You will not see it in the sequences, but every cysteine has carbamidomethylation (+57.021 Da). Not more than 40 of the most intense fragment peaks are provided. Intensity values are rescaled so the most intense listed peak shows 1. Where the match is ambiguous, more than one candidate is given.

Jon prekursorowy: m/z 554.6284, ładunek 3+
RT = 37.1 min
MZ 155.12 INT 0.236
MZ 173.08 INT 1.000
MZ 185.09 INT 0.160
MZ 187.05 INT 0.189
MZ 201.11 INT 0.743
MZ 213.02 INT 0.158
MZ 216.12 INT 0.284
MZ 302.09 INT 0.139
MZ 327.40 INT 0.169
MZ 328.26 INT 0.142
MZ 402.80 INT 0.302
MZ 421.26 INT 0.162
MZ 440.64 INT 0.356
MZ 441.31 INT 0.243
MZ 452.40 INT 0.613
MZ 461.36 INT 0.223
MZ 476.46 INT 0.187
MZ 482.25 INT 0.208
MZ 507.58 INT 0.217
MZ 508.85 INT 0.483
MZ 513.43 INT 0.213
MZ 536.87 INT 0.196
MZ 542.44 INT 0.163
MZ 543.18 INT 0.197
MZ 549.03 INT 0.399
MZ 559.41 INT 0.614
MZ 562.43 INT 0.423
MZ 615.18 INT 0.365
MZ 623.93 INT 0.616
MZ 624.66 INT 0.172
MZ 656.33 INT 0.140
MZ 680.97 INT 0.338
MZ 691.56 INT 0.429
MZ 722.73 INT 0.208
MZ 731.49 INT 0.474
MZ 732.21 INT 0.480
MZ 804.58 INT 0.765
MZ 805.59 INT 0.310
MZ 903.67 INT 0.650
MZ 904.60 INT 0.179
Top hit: AETNETIVLETTKGR, 0.99
Modifications: none | Monoisotopic mass: 1660.8632 Da | Mass error: +0.1 ppm | Cleavages seen: 10 of 14 | Protein's organism: Methylorubrum extorquens | Observed mass: 1660.863 Da | Residues whose order the peaks leave open: A1-E2, T12-R15
Interpreted peaks:
ion	m/z
y7+	804.58
b2+	201.11
y8+	903.67
y11++	623.93
y10++	559.41
y8++	452.40
y9++	508.85
y13++	731.49
y6+	691.56
y5+	562.43
precursor-H2O+++	549.03
y12++	680.97
y7+ isotope	805.59
y7++	402.80
y4+	461.36
y13-H2O++	722.73
y8+ isotope	904.60
b3+ or y8+++	302.09

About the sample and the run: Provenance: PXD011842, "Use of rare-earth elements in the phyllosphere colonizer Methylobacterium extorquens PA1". The sample material stems from Methylorubrum extorquens PA1. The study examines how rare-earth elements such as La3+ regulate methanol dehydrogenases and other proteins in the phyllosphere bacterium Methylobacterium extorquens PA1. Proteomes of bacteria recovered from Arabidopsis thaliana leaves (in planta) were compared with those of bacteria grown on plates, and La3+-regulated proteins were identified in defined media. Sample details: strain: PA1; material: bacterial cells. The digest was prepared with trypsin. Fragmentation: HCD; instrument: Orbitrap Fusion. Fragments were measured at unit resolution, so match them within 0.5 m/z.